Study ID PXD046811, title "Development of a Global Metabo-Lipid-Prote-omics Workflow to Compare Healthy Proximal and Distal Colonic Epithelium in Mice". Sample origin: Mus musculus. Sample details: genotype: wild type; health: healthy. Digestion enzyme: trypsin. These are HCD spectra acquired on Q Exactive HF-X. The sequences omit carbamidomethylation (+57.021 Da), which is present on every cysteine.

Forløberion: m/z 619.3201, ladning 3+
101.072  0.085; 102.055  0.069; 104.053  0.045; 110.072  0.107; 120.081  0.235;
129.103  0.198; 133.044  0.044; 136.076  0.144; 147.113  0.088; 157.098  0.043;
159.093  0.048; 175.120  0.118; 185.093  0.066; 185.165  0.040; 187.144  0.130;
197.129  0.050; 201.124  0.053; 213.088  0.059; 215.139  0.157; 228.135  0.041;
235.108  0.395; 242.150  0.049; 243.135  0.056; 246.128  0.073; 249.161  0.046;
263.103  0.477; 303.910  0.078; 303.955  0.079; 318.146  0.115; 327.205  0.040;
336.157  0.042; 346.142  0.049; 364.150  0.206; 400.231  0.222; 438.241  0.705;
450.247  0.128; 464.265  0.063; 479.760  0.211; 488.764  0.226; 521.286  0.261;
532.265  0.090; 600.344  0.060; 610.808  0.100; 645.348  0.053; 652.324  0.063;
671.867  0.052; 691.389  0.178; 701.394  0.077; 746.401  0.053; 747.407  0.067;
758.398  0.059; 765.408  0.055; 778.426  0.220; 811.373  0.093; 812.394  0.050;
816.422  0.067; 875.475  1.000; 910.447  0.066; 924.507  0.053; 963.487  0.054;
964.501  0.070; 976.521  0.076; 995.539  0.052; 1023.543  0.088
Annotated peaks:
* 175.12 = y1 +R
* 400.23 = y4 +PAG
* 600.34 = y6 +SL
* 701.39 = y7 +T
* 816.42 = y8 +D
* 963.49 = y9 +F
* 652.32 = b5
* 765.41 = b6 +L
* 318.15 = b5-NH3²⁺
* 747.41 = b6-H2O
* 101.07 = a1
* 110.07 = imm. H
* 120.08 = imm. F
* 159.09 = imm. W
Proposed peptide: QHWTVLQFDTSLPAGR
Est. probability: 0.99
Molecular formula: C84H126N24O24 | Calculated monoisotopic mass: 1854.9377 Da | Intensity explained: 17% | Protein: Rab9 effector protein with kelch motifs (Rabepk, Q8VCH5) | Location: 286-301 | Taxon: Mus musculus | Order not shown by the fragments: Q1-V5, S11-L12, P13-G15
Apparently also in the isolation window: DFTPSGIAGAFR, charge 2, m/z 619.81; its peaks: b2 263.10, b3 364.15, y4 450.25, y5 521.29, y7 691.39, y8 778.43, y9 875.48, y10 976.52